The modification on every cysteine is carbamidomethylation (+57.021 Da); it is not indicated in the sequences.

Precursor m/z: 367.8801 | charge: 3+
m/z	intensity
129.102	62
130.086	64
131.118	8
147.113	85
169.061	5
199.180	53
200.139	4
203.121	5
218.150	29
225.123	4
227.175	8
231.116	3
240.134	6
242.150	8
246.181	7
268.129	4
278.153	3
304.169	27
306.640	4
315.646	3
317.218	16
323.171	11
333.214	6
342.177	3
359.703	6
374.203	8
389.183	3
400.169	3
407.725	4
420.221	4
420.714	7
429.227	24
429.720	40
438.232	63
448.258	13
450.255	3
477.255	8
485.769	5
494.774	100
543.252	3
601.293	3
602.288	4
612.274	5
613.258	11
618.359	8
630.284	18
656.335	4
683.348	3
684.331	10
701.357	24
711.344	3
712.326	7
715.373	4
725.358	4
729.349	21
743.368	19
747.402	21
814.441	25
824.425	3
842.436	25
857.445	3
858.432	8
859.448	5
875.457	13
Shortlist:
* LLQERESVK [near certain]
PTMs: none
Chemical formula: C47H84N14O16
Monoisotopic mass: 1100.6190 Da
Mass error: -0.5 ppm
Bond coverage: 7 of 8
Protein: Disks large homolog 5 (LOC113497825, A0A7E5VZ57)
Residues: 460-468
Organism: Trichoplusia ni
Observed mass: 1100.618 Da
Order taken from the database: R5-E6
Fragment assignments: {"y1-H2O+": 129.102, "y1-NH3+": 130.086, "y1+": 147.113, "a2+": 199.180, "b2+": 227.175, "internal LQ": 242.150, "y2+": 246.181, "y3+": 333.214, "y6++": 374.203, "b7-NH3++": 420.221, "y7-H2O++": 429.227, "y7-NH3++": 429.720, "y7++": 438.232, "y8-H2O++": 485.769, "y8++": 494.774, "internal QERE": 543.252, "y5+": 618.359, "y6+": 747.402, "y7-H2O+": 857.445, "y7-NH3+": 858.432, "y7+": 875.457}

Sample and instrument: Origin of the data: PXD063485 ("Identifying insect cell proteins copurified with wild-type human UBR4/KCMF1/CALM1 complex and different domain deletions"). Species of origin: Trichoplusia ni. Sample details: strain: High Five cells; material: purified recombinant human UBR4/KCMF1/CALM1 complex with copurified insect proteins; extract: HisTrap affinity and size-exclusion purification. The enzyme used for digestion was trypsin. The mass spectrometer used was Orbitrap Exploris 480, with HCD as the fragmentation method.